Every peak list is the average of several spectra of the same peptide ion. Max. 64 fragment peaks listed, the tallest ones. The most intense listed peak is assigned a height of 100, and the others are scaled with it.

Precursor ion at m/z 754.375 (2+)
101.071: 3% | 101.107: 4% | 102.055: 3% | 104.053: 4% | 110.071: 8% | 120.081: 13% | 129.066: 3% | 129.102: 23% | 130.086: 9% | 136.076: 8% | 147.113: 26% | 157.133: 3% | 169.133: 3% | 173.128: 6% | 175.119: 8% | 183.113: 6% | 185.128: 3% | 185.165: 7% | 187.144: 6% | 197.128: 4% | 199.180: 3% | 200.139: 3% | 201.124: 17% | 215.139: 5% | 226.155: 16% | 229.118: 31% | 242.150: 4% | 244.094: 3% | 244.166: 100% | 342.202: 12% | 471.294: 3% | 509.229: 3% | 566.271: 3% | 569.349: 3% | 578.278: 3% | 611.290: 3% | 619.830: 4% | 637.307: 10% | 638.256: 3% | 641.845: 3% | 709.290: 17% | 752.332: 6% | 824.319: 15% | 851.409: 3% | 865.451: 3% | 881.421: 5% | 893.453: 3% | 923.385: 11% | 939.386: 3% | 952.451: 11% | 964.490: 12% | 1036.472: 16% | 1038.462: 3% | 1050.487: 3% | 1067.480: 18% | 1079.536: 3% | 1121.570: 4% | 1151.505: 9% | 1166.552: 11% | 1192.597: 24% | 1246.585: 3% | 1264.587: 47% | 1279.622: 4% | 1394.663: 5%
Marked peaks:
- y1, 147.113
- y2, 244.166
- y5, 509.229
- y8, 881.421
- y9, 952.451
- y10, 1067.480
- y11, 1166.552
- y12, 1279.622
- y13, 1394.663
- b2, 229.118
- b3, 342.202
- b12, 1264.587
- y1-H2O, 129.102
- y1-NH3, 130.086
- y2-H2O, 226.155
- b12-H2O, 1246.585
- a2, 201.124
- int GA, 129.066
- int IQ, 242.150
- imm(Q), 101.071
- imm(K), 101.107
- imm(M), 104.053
Putative peptide: LDLVDAMIQGADPK plus a sodium ion in place of a proton (+21.982 Da), site not determined (0.99)
Source protein: Dihydroxy-acid dehydratase (ilvD, P05791)
Position in protein: 162-175

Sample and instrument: In terms of species, the sample is from Escherichia coli. Which fragmentation method? HCD.